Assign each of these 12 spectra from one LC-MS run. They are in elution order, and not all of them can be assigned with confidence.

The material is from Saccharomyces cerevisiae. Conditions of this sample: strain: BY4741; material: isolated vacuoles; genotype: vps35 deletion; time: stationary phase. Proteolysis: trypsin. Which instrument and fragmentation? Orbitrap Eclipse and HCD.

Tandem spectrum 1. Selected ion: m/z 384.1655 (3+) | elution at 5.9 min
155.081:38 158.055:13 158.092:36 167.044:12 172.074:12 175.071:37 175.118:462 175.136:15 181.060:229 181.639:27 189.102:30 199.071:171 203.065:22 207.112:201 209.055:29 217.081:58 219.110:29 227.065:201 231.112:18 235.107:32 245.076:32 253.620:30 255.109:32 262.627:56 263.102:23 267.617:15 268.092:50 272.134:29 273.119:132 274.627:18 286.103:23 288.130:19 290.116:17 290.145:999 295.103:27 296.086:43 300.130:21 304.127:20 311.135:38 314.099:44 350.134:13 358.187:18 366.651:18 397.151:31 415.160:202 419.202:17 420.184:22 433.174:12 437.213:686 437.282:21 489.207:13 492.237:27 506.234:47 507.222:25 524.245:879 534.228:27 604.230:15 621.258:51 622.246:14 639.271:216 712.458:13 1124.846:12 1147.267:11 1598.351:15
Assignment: unassigned

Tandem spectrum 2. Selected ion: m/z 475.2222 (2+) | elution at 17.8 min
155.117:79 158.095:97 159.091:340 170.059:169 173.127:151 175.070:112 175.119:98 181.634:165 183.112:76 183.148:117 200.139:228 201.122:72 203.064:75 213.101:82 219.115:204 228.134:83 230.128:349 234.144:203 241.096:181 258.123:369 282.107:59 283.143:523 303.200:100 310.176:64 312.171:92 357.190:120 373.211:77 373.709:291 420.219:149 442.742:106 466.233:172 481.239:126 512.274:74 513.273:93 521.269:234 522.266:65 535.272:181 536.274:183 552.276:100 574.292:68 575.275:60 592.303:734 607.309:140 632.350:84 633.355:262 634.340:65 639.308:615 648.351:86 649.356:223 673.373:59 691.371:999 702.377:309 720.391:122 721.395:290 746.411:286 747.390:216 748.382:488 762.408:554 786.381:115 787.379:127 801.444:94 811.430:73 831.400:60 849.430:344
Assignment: YFSAGNYK (0.90)
Matched peaks:
155.117 79 ?
158.095 97 ?
159.091 340 ?
170.059 169 ?
173.127 151 ?
175.070 112 ?
175.119 98 ?
181.634 165 ?
183.112 76 ?
183.148 117 ?
200.139 228 ?
201.122 72 ?
203.064 75 ?
213.101 82 ?
219.115 204 ?
228.134 83 ?
230.128 349 ?
234.144 203 ?
241.096 181 ?
258.123 369 ?
282.107 59 ?
283.143 523 a2
303.200 100 ?
310.176 64 y2
312.171 92 ?
357.190 120 ?
373.211 77 ?
373.709 291 ?
420.219 149 ?
442.742 106 ?
466.233 172 ?
481.239 126 y4
512.274 74 ?
513.273 93 ?
521.269 234 ?
522.266 65 ?
535.272 181 ?
536.274 183 ?
552.276 100 y5
574.292 68 ?
575.275 60 ?
592.303 734 ?
607.309 140 ?
632.350 84 ?
633.355 262 ?
634.340 65 ?
639.308 615 y6
648.351 86 ?
649.356 223 ?
673.373 59 ?
691.371 999 ?
702.377 309 ?
720.391 122 ?
721.395 290 ?
746.411 286 ?
747.390 216 ?
748.382 488 ?
762.408 554 ?
786.381 115 y7
787.379 127 ?
801.444 94 ?
811.430 73 ?
831.400 60 ?
849.430 344 ?

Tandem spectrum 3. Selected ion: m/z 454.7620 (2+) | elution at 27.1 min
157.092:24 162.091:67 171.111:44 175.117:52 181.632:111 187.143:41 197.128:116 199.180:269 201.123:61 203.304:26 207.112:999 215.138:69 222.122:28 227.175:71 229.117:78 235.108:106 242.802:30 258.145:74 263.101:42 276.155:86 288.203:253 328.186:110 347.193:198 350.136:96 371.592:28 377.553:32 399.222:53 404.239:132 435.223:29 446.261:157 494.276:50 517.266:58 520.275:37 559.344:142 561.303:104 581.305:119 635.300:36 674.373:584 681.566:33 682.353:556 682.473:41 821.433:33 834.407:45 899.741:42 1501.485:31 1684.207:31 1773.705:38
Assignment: LITSFATR (0.75)
Matched peaks:
157.092 24 ?
162.091 67 ?
171.111 44 ?
175.117 52 y1
181.632 111 ?
187.143 41 ?
197.128 116 ?
199.180 269 a2
201.123 61 ?
203.304 26 ?
207.112 999 ?
215.138 69 ?
222.122 28 ?
227.175 71 b2
229.117 78 ?
235.108 106 ?
242.802 30 ?
258.145 74 ?
263.101 42 ?
276.155 86 ?
288.203 253 ?
328.186 110 ?
347.193 198 ?
350.136 96 ?
371.592 28 ?
377.553 32 ?
399.222 53 ?
404.239 132 ?
435.223 29 ?
446.261 157 ?
494.276 50 y4
517.266 58 ?
520.275 37 ?
559.344 142 ?
561.303 104 ?
581.305 119 y5
635.300 36 ?
674.373 584 ?
681.566 33 ?
682.353 556 y6
682.473 41 ?
821.433 33 ?
834.407 45 ?
899.741 42 ?
1501.485 31 ?
1684.207 31 ?
1773.705 38 ?
Another precursor seems to contribute: SFDIVAEK [z=2] - b2 235.11, y2 276.16, y3 347.19, b3 350.14, y4 446.26, y5 559.34, y6 674.37

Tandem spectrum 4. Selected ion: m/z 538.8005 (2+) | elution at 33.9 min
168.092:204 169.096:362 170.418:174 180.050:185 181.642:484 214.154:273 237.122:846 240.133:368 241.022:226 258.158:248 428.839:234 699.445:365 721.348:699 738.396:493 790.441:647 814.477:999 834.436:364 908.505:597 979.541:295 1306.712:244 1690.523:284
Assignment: unassigned

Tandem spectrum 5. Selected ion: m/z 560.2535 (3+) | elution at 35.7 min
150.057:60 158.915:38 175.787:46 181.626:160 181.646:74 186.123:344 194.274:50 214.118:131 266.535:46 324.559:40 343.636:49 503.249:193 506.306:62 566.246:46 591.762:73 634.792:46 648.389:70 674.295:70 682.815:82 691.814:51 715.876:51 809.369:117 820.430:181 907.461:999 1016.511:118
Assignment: no confident match

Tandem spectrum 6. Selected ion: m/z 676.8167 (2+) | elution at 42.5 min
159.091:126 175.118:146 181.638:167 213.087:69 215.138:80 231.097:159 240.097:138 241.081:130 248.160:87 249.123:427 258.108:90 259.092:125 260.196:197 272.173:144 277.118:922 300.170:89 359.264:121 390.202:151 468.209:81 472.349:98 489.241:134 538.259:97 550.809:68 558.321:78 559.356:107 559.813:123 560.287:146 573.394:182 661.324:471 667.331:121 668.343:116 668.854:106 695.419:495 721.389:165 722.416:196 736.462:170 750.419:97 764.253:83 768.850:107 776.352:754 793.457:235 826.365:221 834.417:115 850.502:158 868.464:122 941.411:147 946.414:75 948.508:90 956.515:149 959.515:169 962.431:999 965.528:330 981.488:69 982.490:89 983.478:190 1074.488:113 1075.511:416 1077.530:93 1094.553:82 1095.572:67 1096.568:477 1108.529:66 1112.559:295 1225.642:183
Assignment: unidentified
Several fragments fit a peptide of similar m/z: FEIWDTAGQER [z=2] - y1 175.12, b2 277.12, b3 390.20, y4 489.24, y6 661.32, y7 776.35, y8 962.43, y9 1075.51

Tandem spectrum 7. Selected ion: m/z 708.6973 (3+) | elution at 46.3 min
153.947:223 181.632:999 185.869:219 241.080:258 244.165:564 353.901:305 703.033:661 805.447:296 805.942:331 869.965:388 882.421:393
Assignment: QEQEEDLLRPVLESDVPK (0.60)
Matched peaks:
153.947 223 ?
181.632 999 ?
185.869 219 ?
241.080 258 b2-NH3
244.165 564 y2
353.901 305 ?
703.033 661 precursor-NH3³⁺
805.447 296 y14²⁺
805.942 331 y14²⁺ 13C
869.965 388 y15²⁺
882.421 393 b15-H2O²⁺

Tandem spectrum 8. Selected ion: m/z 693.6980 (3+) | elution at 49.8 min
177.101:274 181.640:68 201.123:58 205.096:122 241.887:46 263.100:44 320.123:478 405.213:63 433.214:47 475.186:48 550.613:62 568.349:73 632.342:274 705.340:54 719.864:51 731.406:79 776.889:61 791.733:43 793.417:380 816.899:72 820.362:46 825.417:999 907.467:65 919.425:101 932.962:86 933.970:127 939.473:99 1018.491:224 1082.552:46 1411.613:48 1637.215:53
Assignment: not identified

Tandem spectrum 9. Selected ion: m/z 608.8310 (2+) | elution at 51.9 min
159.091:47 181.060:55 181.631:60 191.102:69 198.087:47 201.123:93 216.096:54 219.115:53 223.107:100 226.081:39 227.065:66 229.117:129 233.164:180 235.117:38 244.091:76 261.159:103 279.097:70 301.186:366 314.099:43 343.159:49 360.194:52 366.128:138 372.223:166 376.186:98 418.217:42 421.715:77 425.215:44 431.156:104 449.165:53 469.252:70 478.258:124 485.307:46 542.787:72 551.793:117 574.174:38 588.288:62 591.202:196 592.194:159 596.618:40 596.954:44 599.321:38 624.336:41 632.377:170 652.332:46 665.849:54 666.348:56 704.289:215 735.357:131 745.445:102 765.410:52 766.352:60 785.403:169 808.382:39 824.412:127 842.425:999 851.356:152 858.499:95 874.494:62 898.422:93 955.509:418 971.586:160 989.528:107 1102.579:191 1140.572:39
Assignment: no confident match

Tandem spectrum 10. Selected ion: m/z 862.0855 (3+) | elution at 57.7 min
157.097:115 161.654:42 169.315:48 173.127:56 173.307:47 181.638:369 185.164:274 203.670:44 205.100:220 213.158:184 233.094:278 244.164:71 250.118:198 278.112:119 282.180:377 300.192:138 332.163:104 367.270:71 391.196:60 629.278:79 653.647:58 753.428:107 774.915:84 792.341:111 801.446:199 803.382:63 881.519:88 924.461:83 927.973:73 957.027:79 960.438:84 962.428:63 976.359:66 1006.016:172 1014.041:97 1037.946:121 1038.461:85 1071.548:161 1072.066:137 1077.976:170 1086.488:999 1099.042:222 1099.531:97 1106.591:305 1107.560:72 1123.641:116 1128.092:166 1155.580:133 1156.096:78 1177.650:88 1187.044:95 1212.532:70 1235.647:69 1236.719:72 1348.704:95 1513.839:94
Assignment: VLSIPPANHLQSDFC(+57.02)LSWC(+57.02)PSR (0.90)
Matched peaks:
157.097 115 ?
161.654 42 ?
169.315 48 ?
173.127 56 ?
173.307 47 ?
181.638 369 ?
185.164 274 a2
203.670 44 ?
205.100 220 ?
213.158 184 b2
233.094 278 ?
244.164 71 ?
250.118 198 ?
278.112 119 ?
282.180 377 b3-H2O
300.192 138 b3
332.163 104 ?
367.270 71 ?
391.196 60 ?
629.278 79 ?
653.647 58 ?
753.428 107 ?
774.915 84 ?
792.341 111 y6
801.446 199 ?
803.382 63 ?
881.519 88 ?
924.461 83 ?
927.973 73 ?
957.027 79 ?
960.438 84 ?
962.428 63 ?
976.359 66 ?
1006.016 172 ?
1014.041 97 ?
1037.946 121 y17²⁺
1038.461 85 ?
1071.548 161 ?
1072.066 137 ?
1077.976 170 y18-NH3²⁺
1086.488 999 y18²⁺
1099.042 222 ?
1099.531 97 ?
1106.591 305 ?
1107.560 72 ?
1123.641 116 ?
1128.092 166 ?
1155.580 133 ?
1156.096 78 ?
1177.650 88 ?
1187.044 95 ?
1212.532 70 y9
1235.647 69 ?
1236.719 72 ?
1348.704 95 ?
1513.839 94 ?

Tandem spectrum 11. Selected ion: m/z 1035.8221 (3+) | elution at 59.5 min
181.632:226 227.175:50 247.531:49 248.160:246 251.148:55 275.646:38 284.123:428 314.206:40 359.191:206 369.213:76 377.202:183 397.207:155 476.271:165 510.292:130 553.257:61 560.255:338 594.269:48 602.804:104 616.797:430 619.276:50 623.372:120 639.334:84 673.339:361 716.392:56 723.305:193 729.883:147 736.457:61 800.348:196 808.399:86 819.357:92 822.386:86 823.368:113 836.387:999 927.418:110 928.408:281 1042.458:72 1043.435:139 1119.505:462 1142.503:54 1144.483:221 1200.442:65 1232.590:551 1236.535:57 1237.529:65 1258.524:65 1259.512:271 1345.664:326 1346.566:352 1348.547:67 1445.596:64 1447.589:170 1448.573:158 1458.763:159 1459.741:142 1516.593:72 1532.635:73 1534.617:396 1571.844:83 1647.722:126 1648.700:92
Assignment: no peptide assigned
Several fragments fit a peptide of similar m/z: IHNNDEIPADIILLSTSDTDGAC(+57.02)YVETK [z=3] - y2 248.16, b2 251.15, y3 377.20, y4 476.27, y5 639.33, b6 723.31, b7 836.39, y8 927.42, b10 1119.51, b11 1232.59, y11 1258.52, b13 1458.76, b14 1571.84

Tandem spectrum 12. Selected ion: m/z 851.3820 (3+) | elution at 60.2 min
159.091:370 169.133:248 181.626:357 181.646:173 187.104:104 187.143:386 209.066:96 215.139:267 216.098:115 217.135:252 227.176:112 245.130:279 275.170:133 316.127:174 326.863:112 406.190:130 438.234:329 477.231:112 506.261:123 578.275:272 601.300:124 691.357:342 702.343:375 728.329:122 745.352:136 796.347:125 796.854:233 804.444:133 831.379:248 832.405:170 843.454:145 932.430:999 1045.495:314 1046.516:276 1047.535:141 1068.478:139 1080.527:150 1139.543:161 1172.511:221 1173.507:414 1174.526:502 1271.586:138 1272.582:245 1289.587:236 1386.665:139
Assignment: LMVTDNAMSNWDEITETYYQK (0.90)
Matched peaks:
159.091 370 immonium W
169.133 248 ?
181.626 357 ?
181.646 173 ?
187.104 104 ?
187.143 386 ?
209.066 96 ?
215.139 267 ?
216.098 115 ?
217.135 252 a2
227.176 112 ?
245.130 279 b2
275.170 133 y2
316.127 174 ?
326.863 112 ?
406.190 130 ?
438.234 329 y3
477.231 112 ?
506.261 123 ?
578.275 272 ?
601.300 124 y4
691.357 342 ?
702.343 375 y5
728.329 122 b7-NH3
745.352 136 b7
796.347 125 ?
796.854 233 ?
804.444 133 ?
831.379 248 y6
832.405 170 ?
843.454 145 ?
932.430 999 y7
1045.495 314 ?
1046.516 276 ?
1047.535 141 ?
1068.478 139 ?
1080.527 150 ?
1139.543 161 ?
1172.511 221 ?
1173.507 414 ?
1174.526 502 ?
1271.586 138 y10-H2O
1272.582 245 ?
1289.587 236 y10
1386.665 139 ?